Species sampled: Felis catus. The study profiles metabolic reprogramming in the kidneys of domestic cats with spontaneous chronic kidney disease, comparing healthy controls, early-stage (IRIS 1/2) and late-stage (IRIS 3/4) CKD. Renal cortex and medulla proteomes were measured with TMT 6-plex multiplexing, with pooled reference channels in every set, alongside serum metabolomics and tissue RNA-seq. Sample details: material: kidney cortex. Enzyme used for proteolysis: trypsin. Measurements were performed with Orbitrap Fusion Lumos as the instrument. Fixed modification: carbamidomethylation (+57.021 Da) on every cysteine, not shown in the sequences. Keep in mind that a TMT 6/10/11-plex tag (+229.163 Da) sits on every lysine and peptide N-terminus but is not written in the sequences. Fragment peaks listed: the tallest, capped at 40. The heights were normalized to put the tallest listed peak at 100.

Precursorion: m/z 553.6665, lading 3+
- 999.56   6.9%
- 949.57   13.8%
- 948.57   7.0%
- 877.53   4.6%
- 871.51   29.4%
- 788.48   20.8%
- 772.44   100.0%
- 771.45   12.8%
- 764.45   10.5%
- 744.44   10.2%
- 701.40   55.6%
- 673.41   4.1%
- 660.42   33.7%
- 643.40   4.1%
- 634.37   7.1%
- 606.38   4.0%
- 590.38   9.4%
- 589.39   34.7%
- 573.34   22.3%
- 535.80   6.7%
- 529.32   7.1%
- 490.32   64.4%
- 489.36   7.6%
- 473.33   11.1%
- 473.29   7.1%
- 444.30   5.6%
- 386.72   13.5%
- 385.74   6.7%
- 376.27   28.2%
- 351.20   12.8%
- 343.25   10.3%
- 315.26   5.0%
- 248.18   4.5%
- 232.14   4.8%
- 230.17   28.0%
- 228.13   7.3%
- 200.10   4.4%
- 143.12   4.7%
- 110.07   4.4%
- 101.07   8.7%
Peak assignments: 376.27 y1+, 490.32 y2+, 589.39 y3+, 660.42 y4+, 788.48 y5+, 343.25 b1+, 444.30 b2+, 573.34 b3+, 701.40 b4+, 772.44 b5+, 871.51 b6+, 999.56 b7+, 473.29 y2-NH3+, 643.40 y4-NH3+, 771.45 y5-NH3+, 315.26 a1+, 673.41 a4+, 744.44 a5+, 200.10 QA internal, 228.13 VQ internal, 101.07 Imm-Q, 230.17 tag ion
Putative peptide: LTEQAVQAVNK (high)
Modified residues: only the fixed ones
Chemical formula: C67[13C]8H129N17[15N]2O22
Monoisotopic mass: 1657.9769 Da
Precursor error: +0.5 ppm
Explained intensity: 78%
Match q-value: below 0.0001
Observed mass: 1657.978 Da